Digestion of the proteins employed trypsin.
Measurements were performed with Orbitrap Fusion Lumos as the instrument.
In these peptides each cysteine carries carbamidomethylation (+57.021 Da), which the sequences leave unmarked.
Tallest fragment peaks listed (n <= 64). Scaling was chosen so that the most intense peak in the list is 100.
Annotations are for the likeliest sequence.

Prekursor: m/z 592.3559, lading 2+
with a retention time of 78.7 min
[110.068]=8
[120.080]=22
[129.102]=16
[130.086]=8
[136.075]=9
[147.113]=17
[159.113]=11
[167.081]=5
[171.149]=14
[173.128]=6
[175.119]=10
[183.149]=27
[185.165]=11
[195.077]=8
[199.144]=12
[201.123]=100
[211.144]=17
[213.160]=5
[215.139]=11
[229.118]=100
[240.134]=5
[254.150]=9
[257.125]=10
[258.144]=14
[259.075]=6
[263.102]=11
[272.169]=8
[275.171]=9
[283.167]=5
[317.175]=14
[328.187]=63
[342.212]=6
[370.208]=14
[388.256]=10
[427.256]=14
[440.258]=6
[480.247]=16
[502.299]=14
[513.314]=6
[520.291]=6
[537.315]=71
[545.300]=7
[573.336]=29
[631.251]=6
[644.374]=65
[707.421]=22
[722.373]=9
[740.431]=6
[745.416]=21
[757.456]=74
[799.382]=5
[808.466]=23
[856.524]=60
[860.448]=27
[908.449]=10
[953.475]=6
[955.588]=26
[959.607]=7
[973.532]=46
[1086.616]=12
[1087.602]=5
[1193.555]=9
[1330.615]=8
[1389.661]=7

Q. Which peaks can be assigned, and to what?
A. y1+ +K at 147.113 | y2+ +Q at 275.171 | y3+ +L at 388.256 | y4+ +N at 502.299 | y5+ +A at 573.336 | y6+ +A at 644.374 | y7+ +I at 757.456 | y8+ +V at 856.524 | y9+ +V at 955.588 | b2+ +DI at 229.118 | b3+ +V at 328.187 | b4+ +V at 427.256 | y1-H2O+ at 129.102 | y1-NH3+ at 130.086 | y2-NH3+ at 258.144 | y7-NH3+ at 740.431 | a2+ at 201.123 | int(VV-CO) at 171.149 | int(IV-CO) at 185.165 | int(VV) at 199.144 | int(IV) at 213.160 | int(AAN) at 257.125 | int(IAAN) at 370.208

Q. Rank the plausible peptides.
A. DIVVIAANLQK
Match probability: 0.99